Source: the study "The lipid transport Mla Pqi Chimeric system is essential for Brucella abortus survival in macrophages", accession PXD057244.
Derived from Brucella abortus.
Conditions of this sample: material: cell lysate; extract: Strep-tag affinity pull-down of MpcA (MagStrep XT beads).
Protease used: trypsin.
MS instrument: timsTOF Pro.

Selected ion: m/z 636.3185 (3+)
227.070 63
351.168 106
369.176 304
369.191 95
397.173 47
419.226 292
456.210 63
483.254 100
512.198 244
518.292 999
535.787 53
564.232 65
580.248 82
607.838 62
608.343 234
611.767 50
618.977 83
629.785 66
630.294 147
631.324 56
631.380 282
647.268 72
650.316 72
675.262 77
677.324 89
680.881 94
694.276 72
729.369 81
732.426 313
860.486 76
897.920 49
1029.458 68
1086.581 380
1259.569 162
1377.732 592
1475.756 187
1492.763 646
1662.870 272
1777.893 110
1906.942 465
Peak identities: y5 (419.226) | y6 +V (518.292) | y7 +I (631.380) | y8 +T (732.426) | y9 +Q (860.486) | y11 +PE (1086.581) | y12++ +K (607.838) | y13 +Y (1377.732) | y14 +D (1492.763) | y16 +GL (1662.870) | y17 +N[Deamidated] (1777.893) | y14-NH3 (1475.756) | b2-H2O (227.070) | b4-H2O (397.173) | b5-H2O (512.198) | b6-H2O (675.262) | b9-H2O (1029.458) | b11-H2O++ (629.785) | p (1906.942) | int. PEQT (456.210) | int. KPEQ (483.254)
Sequence: EN[Deamidated]GLDYKPEQTIVGTGGK
Est. probability: 0.95
Lower-ranked matches: -
Bonds covered: 11 of 17
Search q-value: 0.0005
From protein: Aminotransferase (aspC, Q57C18)
Residues: 84-101
Measured neutral mass: 1905.934 Da
Stretches of unproven order: G3-L4, P8-E9, G14-K18